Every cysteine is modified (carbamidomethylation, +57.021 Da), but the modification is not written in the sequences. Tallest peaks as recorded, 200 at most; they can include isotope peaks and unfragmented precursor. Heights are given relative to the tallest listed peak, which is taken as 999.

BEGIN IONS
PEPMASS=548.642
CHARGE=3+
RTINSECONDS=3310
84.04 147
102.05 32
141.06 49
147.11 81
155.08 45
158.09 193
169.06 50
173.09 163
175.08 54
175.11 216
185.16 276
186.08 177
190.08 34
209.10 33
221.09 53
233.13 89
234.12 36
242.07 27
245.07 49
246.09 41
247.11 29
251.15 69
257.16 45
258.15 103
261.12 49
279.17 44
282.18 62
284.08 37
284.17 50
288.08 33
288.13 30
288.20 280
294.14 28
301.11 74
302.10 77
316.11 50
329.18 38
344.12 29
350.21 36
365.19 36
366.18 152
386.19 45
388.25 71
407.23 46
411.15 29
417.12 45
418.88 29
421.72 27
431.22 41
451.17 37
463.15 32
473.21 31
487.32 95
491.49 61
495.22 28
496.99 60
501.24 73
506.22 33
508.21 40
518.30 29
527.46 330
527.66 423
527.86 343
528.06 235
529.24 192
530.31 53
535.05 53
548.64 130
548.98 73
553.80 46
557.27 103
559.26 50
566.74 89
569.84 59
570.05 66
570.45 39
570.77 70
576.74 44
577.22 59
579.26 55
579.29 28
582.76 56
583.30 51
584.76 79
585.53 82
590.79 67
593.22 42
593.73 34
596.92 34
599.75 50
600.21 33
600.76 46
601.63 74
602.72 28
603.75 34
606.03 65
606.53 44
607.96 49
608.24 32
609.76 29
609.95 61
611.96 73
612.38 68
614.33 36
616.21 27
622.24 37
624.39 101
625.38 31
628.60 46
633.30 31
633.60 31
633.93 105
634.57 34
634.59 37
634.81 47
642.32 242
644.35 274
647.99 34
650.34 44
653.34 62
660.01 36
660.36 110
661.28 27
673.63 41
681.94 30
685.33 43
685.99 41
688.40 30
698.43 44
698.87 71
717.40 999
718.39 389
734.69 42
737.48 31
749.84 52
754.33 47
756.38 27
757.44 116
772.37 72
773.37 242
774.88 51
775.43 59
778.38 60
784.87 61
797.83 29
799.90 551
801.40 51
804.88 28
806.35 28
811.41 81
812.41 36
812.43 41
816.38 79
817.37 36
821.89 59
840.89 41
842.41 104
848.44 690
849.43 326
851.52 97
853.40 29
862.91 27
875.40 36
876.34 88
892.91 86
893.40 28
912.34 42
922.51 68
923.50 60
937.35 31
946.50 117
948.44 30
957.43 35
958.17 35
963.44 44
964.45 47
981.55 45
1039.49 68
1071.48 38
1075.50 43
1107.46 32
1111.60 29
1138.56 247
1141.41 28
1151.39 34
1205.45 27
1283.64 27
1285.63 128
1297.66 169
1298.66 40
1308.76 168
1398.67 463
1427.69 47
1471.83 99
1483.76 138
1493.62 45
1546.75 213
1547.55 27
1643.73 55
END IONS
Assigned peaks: 288.20: y2 | 698.43: y6 | 1308.76: y12 | 1471.83: y13 | 173.09: b2 | 946.50: b9 | 158.09: y1-NH3 | 155.08: b2-H2O | 529.24: b5-H2O | 548.64: precursor³⁺ | 548.98: precursor³⁺+i
Peptide call: ATYPNTGLKPLEALR [90%]
Formula: C74H122N20O22
Monoisotopic mass: 1642.9043 Da
Explained intensity: 9%
Bonds covered: 4 of 14
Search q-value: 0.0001
Protein: Putative snRNP Sm-like protein (CPM_1538, A0A1N5VXY6)
Protein's organism: Cuniculiplasma divulgatum
Neutral mass: 1642.904 Da
Order not fixed by the main ion series: A1-T2, P4-K9, P10-A13, L14-R15

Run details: The analysed material came from Cuniculiplasma divulgatum. The sample: strain: S5 (JCM 30642T); material: cells; medium: modified DSMZ medium 88. Protein digestion was performed with trypsin.